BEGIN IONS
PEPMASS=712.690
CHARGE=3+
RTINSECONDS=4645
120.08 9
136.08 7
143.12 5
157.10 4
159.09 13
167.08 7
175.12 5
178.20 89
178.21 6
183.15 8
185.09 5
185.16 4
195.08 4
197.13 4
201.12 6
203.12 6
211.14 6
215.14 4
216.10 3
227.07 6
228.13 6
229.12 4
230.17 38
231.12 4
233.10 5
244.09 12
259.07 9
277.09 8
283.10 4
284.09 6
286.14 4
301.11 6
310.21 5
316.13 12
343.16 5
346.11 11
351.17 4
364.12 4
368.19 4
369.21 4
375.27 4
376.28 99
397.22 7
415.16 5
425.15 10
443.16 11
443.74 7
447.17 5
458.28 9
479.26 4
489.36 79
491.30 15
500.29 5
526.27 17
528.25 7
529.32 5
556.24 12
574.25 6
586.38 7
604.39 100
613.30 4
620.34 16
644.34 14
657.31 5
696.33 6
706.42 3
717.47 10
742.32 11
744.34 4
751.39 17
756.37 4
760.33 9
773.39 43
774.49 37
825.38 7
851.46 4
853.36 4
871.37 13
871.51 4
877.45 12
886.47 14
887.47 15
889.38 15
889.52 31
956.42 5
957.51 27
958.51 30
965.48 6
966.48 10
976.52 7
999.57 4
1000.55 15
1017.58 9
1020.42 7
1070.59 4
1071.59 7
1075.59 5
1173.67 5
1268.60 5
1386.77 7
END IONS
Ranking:
#1 EM(+15.99)SPLWEMVQDGIDLK(+229.16) | 0.99
Mods: oxidation on M2 and a TMT 6/10/11-plex tag on K16
Molecular formula: C91[13C]4H151N20[15N]O30S2
Matched intensity: 62%
Bonds covered: 13 of 15
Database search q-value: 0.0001
Protein's organism: Mus musculus
Neutral mass: 2135.048 Da
Residues the ladder does not order: E1-M2, P4-L5
Assigned peaks: 157.10 is int. SP-CO; 159.09 is immonium W; 167.08 is int. SP-H2O; 183.15 is int. PL-CO; 185.09 is int. SP; 201.12 is int. ID-CO; 203.12 is int. MV-CO; 211.14 is int. PL; 216.10 is int. QD-CO; 228.13 is int. VQ; 229.12 is int. ID; 230.17 is cleaved tag; 231.12 is int. MV; 244.09 is int. QD; 259.07 is b2-H2O; 277.09 is b2; 286.14 is int. DGI; 301.11 is int. QDG; 316.13 is int. WE; 343.16 is int. VQD; 346.11 is b3-H2O; 364.12 is b3; 376.28 is y1; 397.22 is int. PLW; 443.16 is b4-H2O; 447.17 is int. WEM; 489.36 is y2; 500.29 is y7-H2O++; 526.27 is int. PLWE; 556.24 is b5-H2O; 574.25 is b5; 586.38 is y3-H2O; 604.39 is y3; 657.31 is int. PLWEM; 696.33 is b6-CH4SO; 717.47 is y4; 742.32 is b6-H2O; 756.37 is int. PLWEMV; 760.33 is b6; 773.39 is y11-NH3++; 774.49 is y5; 825.38 is b7-CH4SO; 871.37 is b7-H2O; 871.51 is y6-H2O; 889.38 is b7; 889.52 is y6; 956.42 is b8-CH4SO; 999.57 is y7-H2O; 1000.55 is y7-NH3; 1017.58 is y7; 1020.42 is b8

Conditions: Sample: Mus musculus. Proteins were cut into peptides with trypsin. Which instrument and fragmentation? Orbitrap Fusion Lumos and HCD.